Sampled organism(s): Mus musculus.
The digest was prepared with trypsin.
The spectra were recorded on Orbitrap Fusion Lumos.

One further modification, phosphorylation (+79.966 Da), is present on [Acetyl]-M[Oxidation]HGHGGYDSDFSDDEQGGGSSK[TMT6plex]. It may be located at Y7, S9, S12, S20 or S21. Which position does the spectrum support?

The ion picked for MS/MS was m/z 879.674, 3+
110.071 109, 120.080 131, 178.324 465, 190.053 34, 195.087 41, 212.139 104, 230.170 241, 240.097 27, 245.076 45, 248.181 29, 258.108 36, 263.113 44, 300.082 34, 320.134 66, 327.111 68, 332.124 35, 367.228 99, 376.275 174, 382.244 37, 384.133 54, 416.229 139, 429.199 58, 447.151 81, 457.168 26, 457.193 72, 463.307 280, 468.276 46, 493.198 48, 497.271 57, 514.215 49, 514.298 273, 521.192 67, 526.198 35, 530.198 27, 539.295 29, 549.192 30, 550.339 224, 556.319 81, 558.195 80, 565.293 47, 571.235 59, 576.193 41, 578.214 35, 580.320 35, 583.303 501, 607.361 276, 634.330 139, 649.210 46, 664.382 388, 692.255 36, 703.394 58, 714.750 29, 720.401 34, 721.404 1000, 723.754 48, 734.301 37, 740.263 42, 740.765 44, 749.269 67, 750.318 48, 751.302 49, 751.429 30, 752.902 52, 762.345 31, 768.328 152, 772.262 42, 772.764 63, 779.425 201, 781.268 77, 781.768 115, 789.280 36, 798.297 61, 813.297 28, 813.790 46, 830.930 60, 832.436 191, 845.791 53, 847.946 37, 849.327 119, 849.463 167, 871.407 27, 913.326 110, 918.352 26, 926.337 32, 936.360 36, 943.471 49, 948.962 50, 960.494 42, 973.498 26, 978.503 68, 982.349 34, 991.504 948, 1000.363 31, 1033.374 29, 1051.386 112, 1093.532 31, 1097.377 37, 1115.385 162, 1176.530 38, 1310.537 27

ion(s): b10^2 at 558.195, b9 at 1000.363 and b10 at 1115.385 | fits: S12 | does not fit: S9. The fragment evidence, b10^2 at 558.195, b8 at 913.326 and b10 at 1115.385, agrees with S12 but not with Y7. Putting the modification on S12 matches y4 at 607.361, y5 at 664.382 and y6 at 721.404; putting it on S20 does not. The position is S12, as in [Acetyl]-M[Oxidation]HGHGGYDSDFS[Phospho]DDEQGGGSSK[TMT6plex].

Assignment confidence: very high, 98%
Annotation:
376.275  y1
463.307  y2
550.339  y3
607.361  y4
664.382  y5
721.404  y6
849.463  y7
978.503  y8
1093.532  y9
190.053  b1
327.111  b2
384.133  b3
521.192  b4
578.214  b5
798.297  b7
913.326  b8
457.168  b8^2
1000.363  b9
1115.385  b10
558.195  b10^2
703.394  y6-H2O
832.436  y7-NH3
416.229  y7-H2O^2
960.494  y8-H2O
263.113  b2-CH4SO
320.134  b3-CH4SO
457.193  b4-CH4SO
514.215  b5-CH4SO
571.235  b6-CH4SO
734.301  b7-CH4SO
849.327  b8-CH4SO
936.360  b9-CH4SO
982.349  b9-H2O
1051.386  b10-CH4SO
1097.377  b10-H2O
549.192  b10-H2O^2
723.754  b13-H3PO4^2
781.268  b14-H3PO4^2
845.791  b15-H3PO4^2
493.198  a4
195.087  int(HG)
240.097  int(EQ-H2O)
245.076  int(DE)
258.108  int(EQ)
110.071  imm. H
120.080  imm. F
230.170  cleaved tag
781.768  b14-H3PO4^2+i